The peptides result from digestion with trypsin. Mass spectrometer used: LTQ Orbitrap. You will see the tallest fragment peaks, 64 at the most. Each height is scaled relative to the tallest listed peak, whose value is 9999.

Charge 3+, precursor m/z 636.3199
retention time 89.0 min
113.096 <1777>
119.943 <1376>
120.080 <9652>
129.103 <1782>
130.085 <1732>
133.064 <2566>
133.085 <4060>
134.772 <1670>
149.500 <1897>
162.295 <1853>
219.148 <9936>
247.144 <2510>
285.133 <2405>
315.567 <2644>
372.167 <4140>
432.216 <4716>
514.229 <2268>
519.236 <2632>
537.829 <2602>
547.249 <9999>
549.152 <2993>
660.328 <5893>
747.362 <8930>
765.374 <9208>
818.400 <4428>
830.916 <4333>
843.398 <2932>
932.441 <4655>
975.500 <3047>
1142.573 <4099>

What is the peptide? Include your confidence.
FVYAHFPINASIDGNNK (99%)

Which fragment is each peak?
m/z 547.25: y5
m/z 219.15: a2
m/z 120.08: immonium F
m/z 765.37: b6
m/z 747.36: y7
m/z 660.33: y6
m/z 432.22: y4
m/z 932.44: y9
m/z 818.40: y8
m/z 830.92: y15^2
m/z 372.17: internal-YAH
m/z 1142.57: y11
m/z 975.50: b8
m/z 519.24: internal-YAHF
m/z 247.14: b2
m/z 285.13: internal-HF
m/z 129.10: y1-18
m/z 130.09: y1-17

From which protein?
Large ribosomal subunit protein uL6x (RPL9D, Q9SZX9), residues 97 to 113 (not unique: other genes encoding it, 2).